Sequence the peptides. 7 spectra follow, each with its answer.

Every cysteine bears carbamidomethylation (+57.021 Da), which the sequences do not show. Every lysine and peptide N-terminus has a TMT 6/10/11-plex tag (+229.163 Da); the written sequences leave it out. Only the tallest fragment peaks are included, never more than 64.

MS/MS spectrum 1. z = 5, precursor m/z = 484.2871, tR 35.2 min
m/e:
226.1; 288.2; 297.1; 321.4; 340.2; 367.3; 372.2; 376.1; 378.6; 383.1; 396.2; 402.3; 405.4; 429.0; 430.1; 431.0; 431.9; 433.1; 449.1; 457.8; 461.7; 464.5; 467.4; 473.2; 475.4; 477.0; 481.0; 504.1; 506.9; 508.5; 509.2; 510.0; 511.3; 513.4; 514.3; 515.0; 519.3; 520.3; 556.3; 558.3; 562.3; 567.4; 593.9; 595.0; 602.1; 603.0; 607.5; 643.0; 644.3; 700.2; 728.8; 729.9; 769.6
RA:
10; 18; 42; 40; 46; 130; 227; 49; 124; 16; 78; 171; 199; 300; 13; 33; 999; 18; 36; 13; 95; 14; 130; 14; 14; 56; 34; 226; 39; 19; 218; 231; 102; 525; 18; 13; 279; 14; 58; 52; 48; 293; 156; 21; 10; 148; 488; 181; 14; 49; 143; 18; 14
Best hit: EKDDAPVADGVEKK
Confidence: confident
PTMs: only the fixed ones
Protein: Neuromodulin (Gap43, P06837)
Annotation:
y(3)++ 431.9
b(7)++ 607.5
y(6)++ 567.4
b(5)++ 509.2
b(8)++ 643.0
y(7)+++ 402.3
y(7)-H2O++ 593.9
y(7)++ 603.0
b(10)++ 728.8
y(2)++ 367.3
y(1) 376.1

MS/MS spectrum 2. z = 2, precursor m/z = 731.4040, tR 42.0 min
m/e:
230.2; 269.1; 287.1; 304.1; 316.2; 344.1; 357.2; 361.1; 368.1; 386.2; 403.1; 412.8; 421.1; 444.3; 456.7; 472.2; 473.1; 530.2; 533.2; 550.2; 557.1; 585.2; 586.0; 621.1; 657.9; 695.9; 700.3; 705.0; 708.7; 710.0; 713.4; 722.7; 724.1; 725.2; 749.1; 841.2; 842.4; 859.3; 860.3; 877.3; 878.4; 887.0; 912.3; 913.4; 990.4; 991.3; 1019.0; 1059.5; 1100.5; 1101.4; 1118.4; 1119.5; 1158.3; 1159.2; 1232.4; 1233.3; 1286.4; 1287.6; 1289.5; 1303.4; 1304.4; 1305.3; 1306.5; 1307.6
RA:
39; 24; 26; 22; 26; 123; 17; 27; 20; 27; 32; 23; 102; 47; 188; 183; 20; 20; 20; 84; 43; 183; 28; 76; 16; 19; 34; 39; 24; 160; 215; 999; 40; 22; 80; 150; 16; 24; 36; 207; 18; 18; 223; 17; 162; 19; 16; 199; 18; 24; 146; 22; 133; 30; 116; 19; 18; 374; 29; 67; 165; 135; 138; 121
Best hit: NQIQQAFVER
Confidence: confident
PTMs: only the fixed ones
Annotation:
precursor-H2O++ 722.7
b(9) 1287.6
b(6) 912.3
b(4) 713.4
y(7) 877.3
b(7) 1059.5
b(3) 585.2
b(2) 472.2
y(8) 990.4
b(5) 841.2
y(9) 1118.4
b(1) 344.1
y(4) 550.2
y(5) 621.1
a(3) 557.1
y(7)-NH3 860.3
y(3) 403.1
b(3) iso1 586.0
y(3)-NH3 386.2
a(1) 316.2
y(9)-NH3 1101.4
y(7)-H2O 859.3
y(2) 304.1
y(9) iso1 1119.5
b(2) iso1 473.1
y(8) iso1 991.3
y(7) iso1 878.4
b(6) iso1 913.4
b(5) iso1 842.4

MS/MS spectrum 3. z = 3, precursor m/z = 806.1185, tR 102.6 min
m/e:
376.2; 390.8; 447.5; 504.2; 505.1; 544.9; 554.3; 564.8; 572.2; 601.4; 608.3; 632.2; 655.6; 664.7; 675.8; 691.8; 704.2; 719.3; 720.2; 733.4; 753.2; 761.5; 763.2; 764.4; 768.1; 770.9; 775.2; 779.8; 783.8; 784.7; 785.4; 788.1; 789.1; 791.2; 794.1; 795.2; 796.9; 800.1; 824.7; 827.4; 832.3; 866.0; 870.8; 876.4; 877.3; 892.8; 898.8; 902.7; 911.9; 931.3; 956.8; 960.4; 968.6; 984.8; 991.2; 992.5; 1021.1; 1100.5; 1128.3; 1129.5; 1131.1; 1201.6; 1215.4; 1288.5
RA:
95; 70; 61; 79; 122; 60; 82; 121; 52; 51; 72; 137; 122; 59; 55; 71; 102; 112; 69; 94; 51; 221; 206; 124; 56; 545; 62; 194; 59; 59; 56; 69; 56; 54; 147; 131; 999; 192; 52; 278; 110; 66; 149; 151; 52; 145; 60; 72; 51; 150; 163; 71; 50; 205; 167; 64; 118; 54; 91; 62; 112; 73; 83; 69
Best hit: TLQFIQQLSHDLMQQK
Confidence: confident
PTMs: only the fixed ones
Protein: Zinc finger ZZ-type and EF-hand domain-containing protein 1 (Zzef1, Q5SSH7)
Annotation:
b(11)++ 770.9
b(12)++ 827.4
y(4) 763.2
precursor-H2O+++ 800.1
y(6) 991.2
b(14)++ 956.8
y(5) 876.4
b(13)++ 892.8
y(3) 632.2
y(9)-H2O++ 655.6
y(7)++ 564.8
b(15)++ 1021.1
b(4) 719.3
b(5) 832.3
b(10)-H2O++ 704.2
y(1) 376.2
y(7) 1128.3
y(8) 1215.4
y(2) 504.2
b(8) 1201.6
y(8)++ 608.3
b(6) 960.4
b(9) 1288.5
y(7) iso1 1129.5
y(9)++ 664.7
b(3) 572.2
y(5) iso1 877.3
b(8)++ 601.4

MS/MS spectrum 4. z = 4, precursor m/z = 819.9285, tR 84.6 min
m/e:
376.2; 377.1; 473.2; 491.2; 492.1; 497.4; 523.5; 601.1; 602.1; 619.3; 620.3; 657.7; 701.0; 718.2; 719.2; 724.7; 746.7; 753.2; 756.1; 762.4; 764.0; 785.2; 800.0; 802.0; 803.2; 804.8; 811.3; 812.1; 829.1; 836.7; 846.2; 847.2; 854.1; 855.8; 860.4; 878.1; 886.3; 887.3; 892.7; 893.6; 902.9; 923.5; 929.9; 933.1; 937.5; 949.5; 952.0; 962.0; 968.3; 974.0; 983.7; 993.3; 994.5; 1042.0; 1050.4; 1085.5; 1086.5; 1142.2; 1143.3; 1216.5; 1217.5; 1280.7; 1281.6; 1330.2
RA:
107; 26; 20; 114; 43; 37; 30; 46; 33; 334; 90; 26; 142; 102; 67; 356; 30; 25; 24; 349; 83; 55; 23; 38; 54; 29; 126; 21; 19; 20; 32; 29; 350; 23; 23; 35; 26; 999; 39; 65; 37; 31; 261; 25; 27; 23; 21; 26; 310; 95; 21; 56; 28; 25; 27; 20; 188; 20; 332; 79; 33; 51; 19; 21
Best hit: HYVGELYSHGADLLGEEAIFQVQDK
Confidence: confident
PTMs: only the fixed ones
Protein: Rab3 GTPase-activating protein non-catalytic subunit (Rab3gap2, Q8BMG7)
Annotation:
b(18)+++ 724.7
b(21)+++ 854.1
b(19)+++ 762.4
y(3) 619.3
b(18)++ 1086.5
b(20)+++ 811.3
y(2) 491.2
y(1) 376.2
y(4) 718.2
y(3) iso1 620.3
y(6) 993.3
y(2) iso1 492.1
y(6) iso1 994.5
y(1) iso1 377.1

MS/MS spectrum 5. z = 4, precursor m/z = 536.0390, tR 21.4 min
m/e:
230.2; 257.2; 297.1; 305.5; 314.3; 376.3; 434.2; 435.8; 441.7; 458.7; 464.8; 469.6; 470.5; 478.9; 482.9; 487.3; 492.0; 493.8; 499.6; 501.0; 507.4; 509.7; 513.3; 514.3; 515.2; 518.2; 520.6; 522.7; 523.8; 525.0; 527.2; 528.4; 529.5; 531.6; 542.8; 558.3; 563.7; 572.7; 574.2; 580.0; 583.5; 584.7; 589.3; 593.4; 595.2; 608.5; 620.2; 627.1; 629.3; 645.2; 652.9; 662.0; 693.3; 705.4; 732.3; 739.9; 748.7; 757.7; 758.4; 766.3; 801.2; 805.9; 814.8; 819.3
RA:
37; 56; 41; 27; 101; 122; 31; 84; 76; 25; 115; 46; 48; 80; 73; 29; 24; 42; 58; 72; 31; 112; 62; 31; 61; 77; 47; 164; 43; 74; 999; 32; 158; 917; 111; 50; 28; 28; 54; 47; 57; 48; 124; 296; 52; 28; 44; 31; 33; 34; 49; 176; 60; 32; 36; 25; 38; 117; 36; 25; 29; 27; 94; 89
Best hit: LGSASSSHTSIQENHK
Confidence: confident
PTMs: only the fixed ones
Protein: Calcium/calmodulin-dependent protein kinase type IV (Camk4, P08414)
Annotation:
precursor-H2O++++ 531.6
y(8)++ 593.4
y(9)++ 662.0
b(9)++ 529.5
b(15)+++ 589.3
y(1) 376.3
b(13)++ 757.7
y(7)++ 542.8
y(3)++ 314.3
b(14)++ 814.8
b(7) 819.3
y(2) 513.3
b(4) 558.3
b(6) 732.3
b(3) 487.3

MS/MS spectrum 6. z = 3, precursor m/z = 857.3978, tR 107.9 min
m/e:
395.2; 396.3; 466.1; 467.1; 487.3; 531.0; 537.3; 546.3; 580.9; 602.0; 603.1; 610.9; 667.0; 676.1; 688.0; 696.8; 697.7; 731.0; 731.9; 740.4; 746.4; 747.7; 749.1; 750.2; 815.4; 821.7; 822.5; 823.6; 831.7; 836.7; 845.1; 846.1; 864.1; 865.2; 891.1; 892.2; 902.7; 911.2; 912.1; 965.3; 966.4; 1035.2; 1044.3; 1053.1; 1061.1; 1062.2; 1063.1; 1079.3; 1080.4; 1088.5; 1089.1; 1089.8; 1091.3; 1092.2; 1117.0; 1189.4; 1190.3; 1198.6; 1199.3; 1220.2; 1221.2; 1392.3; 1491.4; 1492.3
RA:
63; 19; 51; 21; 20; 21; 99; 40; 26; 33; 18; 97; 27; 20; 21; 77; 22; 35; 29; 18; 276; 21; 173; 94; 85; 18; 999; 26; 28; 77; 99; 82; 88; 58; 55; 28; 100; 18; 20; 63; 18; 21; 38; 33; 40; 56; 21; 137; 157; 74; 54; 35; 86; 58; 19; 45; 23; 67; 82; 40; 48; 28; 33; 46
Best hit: EVCSWTVEGDVNTDPWAGYR
Confidence: confident
PTMs: only the fixed ones
Protein: Methionine aminopeptidase 1 (Metap1, Q8BP48)
Annotation:
b(11)++ 746.4
y(6) 749.1
y(9) 1079.3
b(14)-H2O++ or b(14)-NH3++ 902.7
b(13)-H2O++ or b(13)-NH3++ 845.1
b(8)++ 610.9
y(6) iso1 750.2
y(7) 864.1
b(7) 1091.3
b(10)++ 696.8
b(17)++ 1088.5
b(19)++ 1198.6
y(3) 395.2
y(8) 965.3
y(7) iso1 865.2
b(7) iso1 1092.2
y(9)-NH3 1062.2
b(5) 891.1
y(4) 466.1
b(19)-H2O++ 1189.4
b(8) 1220.2
b(11) 1491.4
b(10) 1392.3
b(5) iso1 892.2
y(4) iso1 467.1
y(9)-NH3 iso1 1063.1
y(3) iso1 396.3
y(8) iso1 966.4

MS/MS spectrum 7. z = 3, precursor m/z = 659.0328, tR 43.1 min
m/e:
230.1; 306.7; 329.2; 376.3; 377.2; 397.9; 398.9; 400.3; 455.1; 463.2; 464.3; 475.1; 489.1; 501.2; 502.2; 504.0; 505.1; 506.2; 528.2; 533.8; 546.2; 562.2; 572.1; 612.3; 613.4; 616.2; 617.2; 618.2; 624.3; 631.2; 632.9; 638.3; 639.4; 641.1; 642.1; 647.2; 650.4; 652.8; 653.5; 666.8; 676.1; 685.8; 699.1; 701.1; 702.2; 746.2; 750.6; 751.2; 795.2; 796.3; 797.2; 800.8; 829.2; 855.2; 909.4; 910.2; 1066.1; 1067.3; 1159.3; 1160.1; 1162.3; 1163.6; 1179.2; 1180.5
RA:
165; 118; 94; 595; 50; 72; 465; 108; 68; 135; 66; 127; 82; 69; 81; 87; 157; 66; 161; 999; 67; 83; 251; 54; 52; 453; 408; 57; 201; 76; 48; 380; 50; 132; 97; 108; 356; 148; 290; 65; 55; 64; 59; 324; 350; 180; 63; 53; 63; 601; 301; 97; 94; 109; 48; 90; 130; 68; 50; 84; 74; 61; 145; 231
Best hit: YLCQSNALPSHVK
Confidence: confident
PTMs: only the fixed ones
Protein: NEDD4-like E3 ubiquitin-protein ligase WWP1 (Wwp1, Q8BZZ3)
Annotation:
b(7)++ 533.8
y(5) 796.3
y(1) 376.3
y(5)++ 398.9
a(3) 638.3
y(5) iso1 797.2
y(12)+++ 528.2
precursor-H2O+++ 652.8
b(8) 1179.2
y(2) 475.1
y(3)++ 306.7
b(12)++ 800.8
b(6)-H2O++ or b(2)-NH3 489.1
y(6)++ 455.1
b(11)++ 750.6
y(4) 699.1
y(3) 612.3
y(1) iso1 377.2
y(6) 909.4

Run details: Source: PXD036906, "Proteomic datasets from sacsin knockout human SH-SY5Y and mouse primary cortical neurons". Biological source: Mus musculus. Proteolysis: trypsin. Fragmentation | CID. Fragment tolerance: 0.5 m/z.